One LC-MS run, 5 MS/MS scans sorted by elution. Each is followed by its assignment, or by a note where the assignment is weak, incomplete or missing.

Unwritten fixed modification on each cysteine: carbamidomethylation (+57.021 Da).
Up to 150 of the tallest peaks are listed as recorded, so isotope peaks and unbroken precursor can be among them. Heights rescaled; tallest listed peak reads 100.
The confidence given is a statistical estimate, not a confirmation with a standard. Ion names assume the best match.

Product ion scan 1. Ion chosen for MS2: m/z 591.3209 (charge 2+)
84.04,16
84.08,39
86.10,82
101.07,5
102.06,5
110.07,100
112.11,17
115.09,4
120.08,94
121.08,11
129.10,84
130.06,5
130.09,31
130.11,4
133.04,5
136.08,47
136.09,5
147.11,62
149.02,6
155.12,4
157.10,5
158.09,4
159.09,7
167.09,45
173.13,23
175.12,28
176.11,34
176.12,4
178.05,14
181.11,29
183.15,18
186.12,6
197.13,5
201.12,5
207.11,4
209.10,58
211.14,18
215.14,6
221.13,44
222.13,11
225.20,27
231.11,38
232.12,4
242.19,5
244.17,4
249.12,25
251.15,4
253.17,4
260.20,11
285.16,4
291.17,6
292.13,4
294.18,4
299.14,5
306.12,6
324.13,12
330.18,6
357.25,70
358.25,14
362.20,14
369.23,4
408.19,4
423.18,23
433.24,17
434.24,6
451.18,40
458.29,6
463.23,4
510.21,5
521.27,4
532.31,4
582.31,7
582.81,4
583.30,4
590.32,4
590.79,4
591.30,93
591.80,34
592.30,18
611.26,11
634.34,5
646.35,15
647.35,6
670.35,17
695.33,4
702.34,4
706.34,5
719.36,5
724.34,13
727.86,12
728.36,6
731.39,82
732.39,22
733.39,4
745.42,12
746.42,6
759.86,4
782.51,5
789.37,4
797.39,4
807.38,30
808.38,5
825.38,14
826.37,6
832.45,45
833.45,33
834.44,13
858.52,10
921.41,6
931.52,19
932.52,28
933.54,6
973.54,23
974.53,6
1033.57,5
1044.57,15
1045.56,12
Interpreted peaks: y1+ = 147.11 | y2+ = 260.20 | y3+ = 357.25 | y4+ = 458.29 | y7+ = 858.52 | y8+ = 973.54 | y9+ = 1044.57 | b2+ = 209.10 | b3+ = 324.13 | b4+ = 510.21 | b5+ = 611.26 | b6+ = 724.34 | b7+ = 825.38 | y1-H2O+ = 129.10 | y1-NH3+ = 130.09 | y2-H2O+ = 242.19 | b3-H2O+ = 306.12 | b7-H2O+ = 807.38 | a2+ = 181.11 | a7+ = 797.39 | p-H2O++ = 582.31 | immonium K-NH3 = 84.08 | immonium L/I = 86.10 | immonium H = 110.07 | immonium W = 159.09 | y1-H2O+ iso1 = 130.11 | y3+ iso1 = 358.25 | p-H2O++ iso1 = 582.81 | b7-H2O+ iso1 = 808.38 | y8+ iso1 = 974.53
Peptide call: HAN(deam)WTLTPLK
Est. probability: 99%
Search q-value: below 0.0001
Protein's organism: Homo sapiens
Neutral mass: 1180.627 Da

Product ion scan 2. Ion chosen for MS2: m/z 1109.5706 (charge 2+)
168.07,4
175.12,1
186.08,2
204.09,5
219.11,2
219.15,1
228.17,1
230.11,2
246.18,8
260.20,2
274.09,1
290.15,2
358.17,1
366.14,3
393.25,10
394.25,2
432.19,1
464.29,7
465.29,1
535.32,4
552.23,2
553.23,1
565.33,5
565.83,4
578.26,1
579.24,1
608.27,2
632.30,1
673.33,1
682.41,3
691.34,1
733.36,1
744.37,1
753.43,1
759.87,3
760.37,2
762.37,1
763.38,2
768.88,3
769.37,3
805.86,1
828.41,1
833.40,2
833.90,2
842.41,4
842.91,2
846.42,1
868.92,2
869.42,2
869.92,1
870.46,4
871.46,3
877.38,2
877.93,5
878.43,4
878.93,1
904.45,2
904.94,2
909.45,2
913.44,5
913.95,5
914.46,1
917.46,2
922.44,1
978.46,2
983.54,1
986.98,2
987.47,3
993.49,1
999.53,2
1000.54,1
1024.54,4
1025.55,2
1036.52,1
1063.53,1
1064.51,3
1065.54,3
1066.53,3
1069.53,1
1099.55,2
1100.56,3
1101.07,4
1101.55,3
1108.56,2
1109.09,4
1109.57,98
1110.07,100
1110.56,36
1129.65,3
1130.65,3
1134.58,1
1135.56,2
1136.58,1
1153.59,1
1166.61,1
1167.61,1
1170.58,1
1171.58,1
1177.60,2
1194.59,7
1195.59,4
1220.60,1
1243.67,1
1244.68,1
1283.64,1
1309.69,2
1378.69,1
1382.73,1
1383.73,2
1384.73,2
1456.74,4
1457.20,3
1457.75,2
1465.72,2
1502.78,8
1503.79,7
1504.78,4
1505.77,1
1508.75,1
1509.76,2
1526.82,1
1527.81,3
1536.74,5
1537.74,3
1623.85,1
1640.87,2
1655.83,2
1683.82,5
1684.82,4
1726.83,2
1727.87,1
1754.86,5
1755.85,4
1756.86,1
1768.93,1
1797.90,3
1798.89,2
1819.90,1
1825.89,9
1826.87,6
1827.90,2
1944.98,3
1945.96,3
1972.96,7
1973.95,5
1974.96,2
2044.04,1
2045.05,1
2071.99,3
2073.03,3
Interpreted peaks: y2+ = 246.18 | y3+ = 393.25 | y4+ = 464.29 | y5+ = 535.32 | y7+ = 753.43 | y10+ = 1024.54 | y11+ = 1153.59 | y12+ = 1309.69 | y13+ = 1456.74 | y14+ = 1527.81 | y15+ = 1640.87 | y16+ = 1768.93 | y18++ = 999.53 | b5+ = 578.26 | b6+ = 691.34 | b7+ = 762.37 | b8+ = 909.45 | b9+ = 1065.54 | b10+ = 1194.59 | b12+ = 1378.69 | b13+ = 1465.72 | b13++ = 733.36 | b14+ = 1536.74 | b14++ = 768.88 | b15+ = 1683.82 | b15++ = 842.41 | b16+ = 1754.86 | b16++ = 877.93 | b17+ = 1825.89 | b17++ = 913.44 | b18+ = 1972.96 | b18++ = 986.98 | b19+ = 2071.99 | b19++ = 1036.52 | y2-H2O+ = 228.17 | y11-H2O+ = 1135.56 | y14-H2O+ = 1509.76 | y15-NH3+ = 1623.85 | b4-H2O+ = 432.19 | b6-H2O+ = 673.33 | b7-H2O+ = 744.37 | b14-H2O++ = 759.87 | b15-H2O++ = 833.40 | b16-H2O++ = 868.92 | b17-H2O++ = 904.45 | b18-NH3++ = 978.46 | a14+ = 1508.75 | p-H2O++ = 1100.56 | p-NH3++ = 1101.07 | p++ = 1109.57 | AF internal = 219.11 | TQ internal = 230.11 | AFA internal = 290.15 | TQQ internal = 358.17 | y3+ iso1 = 394.25 | y4+ iso1 = 465.29 | b14++ iso1 = 769.37 | b15-H2O++ iso1 = 833.90 | b15++ iso1 = 842.91 | b16-H2O++ iso1 = 869.42 | b16-H2O++ iso2 = 869.92 | b16++ iso1 = 878.43 | b16++ iso2 = 878.93 | b17-H2O++ iso1 = 904.94 | b17++ iso1 = 913.95 | y10+ iso1 = 1025.55 | p++ iso1 = 1110.07 | y11-H2O+ iso1 = 1136.58 | b10+ iso1 = 1195.59 | y13+ iso1 = 1457.75 | b14+ iso1 = 1537.74 | b15+ iso1 = 1684.82 | b16+ iso1 = 1755.85 | b16+ iso2 = 1756.86 | b18+ iso1 = 1973.95 | b18+ iso2 = 1974.96
Peptide call: GYTQQLAFRQ(deam)PSSAFAAFVK
Est. probability: 99%
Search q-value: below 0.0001
Protein's organism: Homo sapiens
Neutral mass: 2217.127 Da

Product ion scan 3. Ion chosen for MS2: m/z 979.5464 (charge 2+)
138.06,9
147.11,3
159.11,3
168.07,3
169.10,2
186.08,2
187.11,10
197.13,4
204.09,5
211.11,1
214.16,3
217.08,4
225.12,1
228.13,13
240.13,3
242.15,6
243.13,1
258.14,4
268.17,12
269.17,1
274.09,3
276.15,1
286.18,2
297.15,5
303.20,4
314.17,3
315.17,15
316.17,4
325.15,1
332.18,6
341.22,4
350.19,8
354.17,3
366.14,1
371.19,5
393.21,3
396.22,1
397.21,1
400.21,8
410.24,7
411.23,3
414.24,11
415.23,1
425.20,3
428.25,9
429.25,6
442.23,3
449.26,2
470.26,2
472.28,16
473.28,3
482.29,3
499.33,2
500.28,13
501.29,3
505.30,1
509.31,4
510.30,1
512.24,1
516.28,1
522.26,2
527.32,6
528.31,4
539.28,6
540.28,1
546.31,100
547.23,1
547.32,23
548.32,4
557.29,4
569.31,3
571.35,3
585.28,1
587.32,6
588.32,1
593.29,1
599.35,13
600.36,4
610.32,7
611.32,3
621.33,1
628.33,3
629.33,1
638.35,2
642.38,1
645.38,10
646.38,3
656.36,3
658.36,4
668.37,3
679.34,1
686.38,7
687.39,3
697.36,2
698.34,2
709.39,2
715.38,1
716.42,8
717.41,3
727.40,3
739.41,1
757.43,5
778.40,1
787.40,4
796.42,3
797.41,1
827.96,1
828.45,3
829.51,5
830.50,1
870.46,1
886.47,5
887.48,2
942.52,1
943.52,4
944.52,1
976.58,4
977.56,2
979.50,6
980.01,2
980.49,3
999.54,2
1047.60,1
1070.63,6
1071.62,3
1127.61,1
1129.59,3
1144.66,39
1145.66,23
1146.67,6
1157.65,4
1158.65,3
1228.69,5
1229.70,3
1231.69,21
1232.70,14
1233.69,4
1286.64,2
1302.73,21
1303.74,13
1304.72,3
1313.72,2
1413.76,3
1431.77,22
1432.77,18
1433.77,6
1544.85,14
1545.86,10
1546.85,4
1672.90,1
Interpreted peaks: y1+ = 147.11 | b2+ = 228.13 | b3+ = 341.22 | b4+ = 470.26 | b2-NH3+ = 211.11
Peptide call: NIIEDLN(deam)SVIRTQGQKK at M+1
Est. probability: 20%
Alternative assignments: NIIEDLNSVIRTQGQKK at M+2, probability 5%; another sequence or form, probability 75%
Neutral mass: 1957.078 Da (M+1 peak)

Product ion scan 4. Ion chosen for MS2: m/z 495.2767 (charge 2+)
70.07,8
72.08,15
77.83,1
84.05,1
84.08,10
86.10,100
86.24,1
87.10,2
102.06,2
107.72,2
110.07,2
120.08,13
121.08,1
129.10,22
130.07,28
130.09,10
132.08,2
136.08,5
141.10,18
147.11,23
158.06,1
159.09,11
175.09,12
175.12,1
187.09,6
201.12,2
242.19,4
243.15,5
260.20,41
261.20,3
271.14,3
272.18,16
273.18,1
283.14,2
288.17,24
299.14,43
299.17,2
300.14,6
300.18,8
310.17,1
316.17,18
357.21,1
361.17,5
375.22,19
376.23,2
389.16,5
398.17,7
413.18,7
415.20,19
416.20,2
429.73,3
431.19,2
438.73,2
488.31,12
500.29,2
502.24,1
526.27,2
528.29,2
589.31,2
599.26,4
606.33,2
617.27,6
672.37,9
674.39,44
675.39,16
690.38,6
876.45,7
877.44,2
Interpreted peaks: y1+ = 147.11 | y2+ = 260.20 | y3+ = 375.22 | y4+ = 488.31 | y5+ = 674.39 | y6+ = 876.45 | y6++ = 438.73 | b2+ = 316.17 | b3+ = 502.24 | y1-H2O+ = 129.10 | y1-NH3+ = 130.09 | y3-H2O+ = 357.21 | y6-H2O++ = 429.73 | a2+ = 288.17 | W(ox)W-CO internal = 361.17 | W(ox)W internal = 389.16 | WLD internal = 415.20 | W(ox)WLD internal = 617.27 | immonium K-NH3 = 84.08 | immonium L/I = 86.10 | immonium W = 159.09 | immonium L/I iso1 = 87.10 | y2+ iso1 = 261.20 | y3+ iso1 = 376.23 | WLD internal iso1 = 416.20 | y5+ iso1 = 675.39
Peptide call: LW(ox)WLDLK
Est. probability: 70%
Alternative assignments: another sequence or form, probability 30%
Neutral mass: 988.539 Da

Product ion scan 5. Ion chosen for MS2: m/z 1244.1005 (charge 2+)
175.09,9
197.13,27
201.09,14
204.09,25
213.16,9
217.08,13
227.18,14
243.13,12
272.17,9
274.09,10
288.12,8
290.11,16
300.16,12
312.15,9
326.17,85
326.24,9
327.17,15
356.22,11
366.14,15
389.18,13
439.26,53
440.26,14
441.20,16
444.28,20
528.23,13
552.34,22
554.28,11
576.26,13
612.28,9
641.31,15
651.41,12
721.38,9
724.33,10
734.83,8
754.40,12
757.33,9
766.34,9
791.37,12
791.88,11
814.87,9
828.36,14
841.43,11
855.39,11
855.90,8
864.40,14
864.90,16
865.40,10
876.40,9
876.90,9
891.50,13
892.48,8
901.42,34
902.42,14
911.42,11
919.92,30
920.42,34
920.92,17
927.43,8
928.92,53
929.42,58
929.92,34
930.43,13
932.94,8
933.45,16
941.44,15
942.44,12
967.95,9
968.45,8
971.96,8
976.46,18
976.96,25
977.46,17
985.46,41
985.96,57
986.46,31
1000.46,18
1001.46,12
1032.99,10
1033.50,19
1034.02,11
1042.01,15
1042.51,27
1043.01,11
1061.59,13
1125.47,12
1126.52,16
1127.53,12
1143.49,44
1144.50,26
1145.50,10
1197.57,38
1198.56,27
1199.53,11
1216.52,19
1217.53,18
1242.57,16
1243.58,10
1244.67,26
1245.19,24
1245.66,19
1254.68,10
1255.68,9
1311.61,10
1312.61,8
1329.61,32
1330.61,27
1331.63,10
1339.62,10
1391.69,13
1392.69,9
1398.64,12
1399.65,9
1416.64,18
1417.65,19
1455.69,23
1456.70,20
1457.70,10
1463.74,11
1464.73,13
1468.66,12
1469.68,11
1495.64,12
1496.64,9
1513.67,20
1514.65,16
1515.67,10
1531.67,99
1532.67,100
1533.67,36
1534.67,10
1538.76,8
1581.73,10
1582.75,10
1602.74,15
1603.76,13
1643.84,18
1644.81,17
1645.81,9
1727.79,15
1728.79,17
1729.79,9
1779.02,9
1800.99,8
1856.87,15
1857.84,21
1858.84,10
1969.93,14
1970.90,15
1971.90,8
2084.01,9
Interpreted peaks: b2+ = 290.11 | b3+ = 389.18 | b6+ = 724.33 | b8+ = 1000.46 | b10+ = 1216.52 | b11+ = 1329.61 | b12+ = 1416.64 | b13+ = 1531.67 | b13++ = 766.34 | b14++ = 814.87 | b15+ = 1727.79 | b15++ = 864.40 | b16++ = 928.92 | b17+ = 1969.93 | b17++ = 985.46 | b18++ = 1042.01 | y2-H2O+ = 217.08 | y3-H2O+ = 288.12 | b11-H2O+ = 1311.61 | b12-H2O+ = 1398.64 | b13-H2O+ = 1513.67 | b13-H2O++ = 757.33 | b15-H2O++ = 855.39 | b16-H2O++ = 919.92 | b17-H2O++ = 976.46 | b18-H2O++ = 1032.99 | VAE internal = 300.16 | DPV internal = 312.15 | PVE internal = 326.17 | LLV internal = 326.24 | ELL internal = 356.22 | PVEL internal = 439.26 | DPVE internal = 441.20 | PVELL internal = 552.34 | PHTFE internal = 612.28 | PVELLV internal = 651.41 | PVE internal iso1 = 327.17 | PVEL internal iso1 = 440.26 | b15-H2O++ iso1 = 855.90 | b15++ iso1 = 864.90 | b15++ iso2 = 865.40 | b16-H2O++ iso1 = 920.42 | b16-H2O++ iso2 = 920.92 | b16++ iso1 = 929.42 | b16++ iso2 = 929.92 | b16++ iso3 = 930.43 | b17-H2O++ iso1 = 976.96 | b17-H2O++ iso2 = 977.46 | b17++ iso1 = 985.96 | b17++ iso2 = 986.46 | b8+ iso1 = 1001.46 | b18-H2O++ iso1 = 1033.50 | b18++ iso1 = 1042.51 | b18++ iso2 = 1043.01 | b10+ iso1 = 1217.53 | b11-H2O+ iso1 = 1312.61 | b11+ iso1 = 1330.61 | b11+ iso2 = 1331.63 | b12-H2O+ iso1 = 1399.65 | b12+ iso1 = 1417.65 | b13+ iso1 = 1532.67 | b13+ iso2 = 1533.67 | b13+ iso3 = 1534.67 | b15+ iso1 = 1728.79 | b15+ iso2 = 1729.79
Peptide call: SW(ox)VPHTFESELSDPVELLVAES
Est. probability: 75%
Alternative assignments: another sequence or form, probability 25%
Neutral mass: 2486.186 Da

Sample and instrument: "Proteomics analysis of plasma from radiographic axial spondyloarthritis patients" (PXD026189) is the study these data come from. The biological material was derived from Homo sapiens. Sample conditions: material: depleted plasma; treatment: adalimumab; clinical group: axial spondyloarthritis, non-responder. Digestion of the proteins employed trypsin. The mass spectrometer was Q Exactive HF.